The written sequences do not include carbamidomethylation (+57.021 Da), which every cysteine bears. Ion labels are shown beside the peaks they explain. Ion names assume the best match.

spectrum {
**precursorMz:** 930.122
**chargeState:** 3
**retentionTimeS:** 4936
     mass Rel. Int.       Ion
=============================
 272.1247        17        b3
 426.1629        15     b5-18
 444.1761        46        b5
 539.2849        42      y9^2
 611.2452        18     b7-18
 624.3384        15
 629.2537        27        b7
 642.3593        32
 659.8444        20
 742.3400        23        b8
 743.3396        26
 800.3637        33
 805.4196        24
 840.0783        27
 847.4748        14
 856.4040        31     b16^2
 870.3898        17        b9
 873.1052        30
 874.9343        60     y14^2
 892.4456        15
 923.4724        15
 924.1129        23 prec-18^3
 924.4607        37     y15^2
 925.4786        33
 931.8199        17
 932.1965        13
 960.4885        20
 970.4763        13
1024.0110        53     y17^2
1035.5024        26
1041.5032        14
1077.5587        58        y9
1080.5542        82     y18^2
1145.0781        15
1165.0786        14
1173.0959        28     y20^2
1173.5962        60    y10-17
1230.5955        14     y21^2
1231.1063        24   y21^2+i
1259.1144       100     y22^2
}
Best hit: DGVGDGQLQAVYEHELPQIEQTFSK (good)
Calculated monoisotopic mass: 2787.3352 Da
Matched intensity: 65%
Bonds covered: 9 of 24
Stretches of unproven order: D1-V3, G6-Q7, Y12-L16, P17-K25

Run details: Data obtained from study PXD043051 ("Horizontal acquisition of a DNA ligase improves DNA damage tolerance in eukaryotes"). The sample material stems from Adineta vaga. Experimental condition: material: whole animal soluble protein extract. For digestion, trypsin was used. The instrument in this experiment was timsTOF Pro.